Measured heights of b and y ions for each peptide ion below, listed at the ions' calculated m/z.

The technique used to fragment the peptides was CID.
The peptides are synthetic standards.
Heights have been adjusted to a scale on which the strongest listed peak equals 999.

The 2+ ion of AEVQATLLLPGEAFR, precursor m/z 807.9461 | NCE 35
393.22 20 y3
499.25 20 b5
579.29 20 y5
600.30 20 b6
658.37 20 y12++
676.34 999 y6
707.91 20 y13++
713.38 110 b7
789.43 420 y7
826.47 180 b8
902.51 290 y8
939.55 500 b9
1015.59 70 y9
1116.64 70 y10
1187.68 30 y11
1222.67 10 b12
1293.70 10 b13

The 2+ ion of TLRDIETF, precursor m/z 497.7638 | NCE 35
166.09 400 y1
215.14 50 b2
243.64 20 b4++
267.13 629 y2
364.70 70 b6++
371.24 70 b3
390.70 20 y6++
396.18 90 y3
415.22 380 b7++
447.24 20 y7++
486.27 70 b4
599.35 280 b5
624.29 30 y5
728.39 999 b6
780.39 160 y6
829.44 939 b7

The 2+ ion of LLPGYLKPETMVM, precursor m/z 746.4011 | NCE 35
249.13 10 y2
544.31 40 b5
622.34 30 b11++
633.32 999 y11++
657.40 100 b6
671.88 130 b12++
689.86 10 y12++
707.31 30 y6
785.49 30 b7
835.41 30 y7
948.49 30 y8
1243.68 40 b11
1265.63 40 y11
1342.74 10 b12

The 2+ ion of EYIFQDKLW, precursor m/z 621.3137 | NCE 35
205.10 300 y1
293.11 200 b2
318.18 150 y2
406.20 150 b3
418.72 200 y6++
446.28 150 y3
462.73 100 b7++
475.26 250 y7++
519.27 200 b8++
553.27 250 b4
556.79 250 y8++
561.30 549 y4
689.36 500 y5
796.35 100 b6
836.43 849 y6
924.45 150 b7
949.51 250 y7
1037.53 999 b8